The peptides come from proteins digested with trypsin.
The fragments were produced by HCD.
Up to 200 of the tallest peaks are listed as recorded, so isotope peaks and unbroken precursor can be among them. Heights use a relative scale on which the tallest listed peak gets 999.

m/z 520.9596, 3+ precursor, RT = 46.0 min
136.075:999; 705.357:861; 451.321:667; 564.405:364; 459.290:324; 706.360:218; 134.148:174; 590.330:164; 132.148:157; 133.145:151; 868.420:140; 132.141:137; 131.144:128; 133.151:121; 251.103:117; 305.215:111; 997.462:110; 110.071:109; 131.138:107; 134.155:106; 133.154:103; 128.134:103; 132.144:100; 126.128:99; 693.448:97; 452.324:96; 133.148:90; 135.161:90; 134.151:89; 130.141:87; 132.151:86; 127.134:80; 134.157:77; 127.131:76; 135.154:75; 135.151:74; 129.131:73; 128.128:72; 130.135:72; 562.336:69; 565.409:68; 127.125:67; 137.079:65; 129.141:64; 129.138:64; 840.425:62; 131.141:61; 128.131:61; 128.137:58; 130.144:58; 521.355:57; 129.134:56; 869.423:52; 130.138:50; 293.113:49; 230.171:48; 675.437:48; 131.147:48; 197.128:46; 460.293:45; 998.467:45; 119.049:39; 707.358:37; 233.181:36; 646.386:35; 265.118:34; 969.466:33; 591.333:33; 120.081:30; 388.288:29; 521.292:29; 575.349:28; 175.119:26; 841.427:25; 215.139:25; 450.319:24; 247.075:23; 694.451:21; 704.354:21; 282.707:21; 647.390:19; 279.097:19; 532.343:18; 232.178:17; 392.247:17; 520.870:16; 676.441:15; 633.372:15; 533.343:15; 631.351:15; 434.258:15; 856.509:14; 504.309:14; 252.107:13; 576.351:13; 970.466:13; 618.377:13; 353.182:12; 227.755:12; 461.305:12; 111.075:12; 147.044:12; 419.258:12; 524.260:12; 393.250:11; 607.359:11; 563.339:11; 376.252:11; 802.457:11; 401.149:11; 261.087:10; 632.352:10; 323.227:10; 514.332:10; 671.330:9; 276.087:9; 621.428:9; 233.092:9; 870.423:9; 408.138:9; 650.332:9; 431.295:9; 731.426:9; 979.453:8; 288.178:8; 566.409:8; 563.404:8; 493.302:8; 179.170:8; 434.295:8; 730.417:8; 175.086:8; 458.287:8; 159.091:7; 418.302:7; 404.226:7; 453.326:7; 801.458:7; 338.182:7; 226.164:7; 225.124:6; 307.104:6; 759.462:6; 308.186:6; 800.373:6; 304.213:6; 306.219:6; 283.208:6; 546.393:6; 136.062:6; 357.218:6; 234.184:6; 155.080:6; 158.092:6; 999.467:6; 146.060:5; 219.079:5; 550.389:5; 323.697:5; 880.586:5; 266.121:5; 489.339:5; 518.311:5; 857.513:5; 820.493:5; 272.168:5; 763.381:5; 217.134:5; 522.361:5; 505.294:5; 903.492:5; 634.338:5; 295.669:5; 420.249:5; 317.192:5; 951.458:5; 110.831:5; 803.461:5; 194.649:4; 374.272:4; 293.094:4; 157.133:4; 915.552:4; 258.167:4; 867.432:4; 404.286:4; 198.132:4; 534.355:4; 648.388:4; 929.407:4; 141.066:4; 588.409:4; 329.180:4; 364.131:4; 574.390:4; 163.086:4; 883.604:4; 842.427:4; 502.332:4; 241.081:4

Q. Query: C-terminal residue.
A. K, that is, lysine.

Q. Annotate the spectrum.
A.
ion	m/z
imm. Y	136.075
b4	705.357
y1	451.321
y2	564.405
b2	459.290
b4 13C	706.360
reporter	134.148
b3	590.330
reporter	132.148
reporter	133.145
b5	868.420
reporter	132.141
reporter	131.144
reporter	133.151
internal DY-CO	251.103
whole tag	305.215
b6	997.462
reporter	131.138
reporter	134.155
reporter	133.154
reporter	128.134
reporter	132.144
reporter	126.128
y3	693.448
y1 13C	452.324
reporter	133.148
reporter	135.161
reporter	134.151
reporter	130.141
reporter	132.151
reporter	127.134
reporter	134.157
reporter	127.131
reporter	135.154
reporter	135.151
reporter	129.131
reporter	128.128
reporter	130.135
a3	562.336
y2 13C	565.409
reporter	127.125
imm. Y 13C	137.079
reporter	129.141
reporter	129.138
a5	840.425
reporter	131.141
reporter	128.131
reporter	128.137
reporter	130.144
reporter	129.134
b5 13C	869.423
reporter	130.138
internal YE	293.113
y3-H2O	675.437
reporter	131.147
b2 13C	460.293
b6 13C	998.467
b4 13C2	707.358
internal YE-CO	265.118
a6	969.466
b3 13C	591.333
a5 13C	841.427
internal MD	247.075
y3 13C	694.451
y2 2+	282.707
internal DY	279.097
y3-H2O 13C	676.441
y4	856.509
internal DY-CO 13C	252.107
a6 13C	970.466
a3 13C	563.339
b5 13C2	870.423
internal DYE	408.138
a2	431.295
b6-H2O	979.453
y2 13C2	566.409
y1-NH3	434.295
y1 13C2	453.326
y1 2+	226.164
whole tag 13C	306.219
y2 2+ 13C	283.208
y2-H2O	546.393
b6 13C2	999.467
internal MD-CO	219.079
internal YE-CO 13C	266.121
y4 13C	857.513
y4-NH3 2+	420.249
a1	374.272
a5 13C2	842.427

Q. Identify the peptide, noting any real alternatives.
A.
- [TMTpro]-PGMDYELK[TMTpro]	99%

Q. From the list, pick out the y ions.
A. y1, y2, y3 and y4.

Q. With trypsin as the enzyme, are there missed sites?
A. Zero.